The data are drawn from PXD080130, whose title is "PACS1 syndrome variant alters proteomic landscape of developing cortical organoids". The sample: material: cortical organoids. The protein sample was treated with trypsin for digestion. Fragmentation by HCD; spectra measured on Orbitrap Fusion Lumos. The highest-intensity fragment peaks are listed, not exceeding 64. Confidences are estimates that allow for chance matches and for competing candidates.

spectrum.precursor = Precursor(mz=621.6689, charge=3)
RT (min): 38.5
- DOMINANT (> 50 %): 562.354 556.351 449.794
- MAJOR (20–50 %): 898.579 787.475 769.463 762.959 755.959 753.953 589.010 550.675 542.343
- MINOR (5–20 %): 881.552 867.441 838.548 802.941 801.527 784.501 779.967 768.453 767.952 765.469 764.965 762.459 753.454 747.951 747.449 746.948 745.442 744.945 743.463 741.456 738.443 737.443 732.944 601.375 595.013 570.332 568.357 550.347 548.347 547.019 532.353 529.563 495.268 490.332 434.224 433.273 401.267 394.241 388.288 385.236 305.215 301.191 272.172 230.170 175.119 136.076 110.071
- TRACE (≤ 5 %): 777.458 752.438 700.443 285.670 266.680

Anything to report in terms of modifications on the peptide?
Yes, the peptide bears a TMTpro tag on the N-terminus, phosphorylation on S3, phosphorylation on S5 and a TMTpro tag on K9.

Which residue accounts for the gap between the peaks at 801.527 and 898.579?
With a residue mass of 97.053, proline (P) matches the gap of 97.052.

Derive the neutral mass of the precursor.
It is 1861.985 Da, since (m/z − 1.00728) × 3 gives that value.

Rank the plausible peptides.
(tmtpro)-ARS(ph)VS(ph)PPPK(tmtpro)R (confidence 99%)

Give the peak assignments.
y1	175.119
b2++	266.680
b3-H3PO4++	301.191
intact tag	305.215
y4++	401.267
b5-H3PO4++	434.224
y5++	449.794
b2	532.353
parent-H3PO4+++	589.010
b3-H3PO4	601.375
b4-H3PO4	700.443
y4-NH3	784.501
y4	801.527
b5-H3PO4	867.441
y5-NH3	881.552
y5	898.579

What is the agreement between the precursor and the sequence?
Calculated m/z 621.6681 implies an error of +1.2 ppm.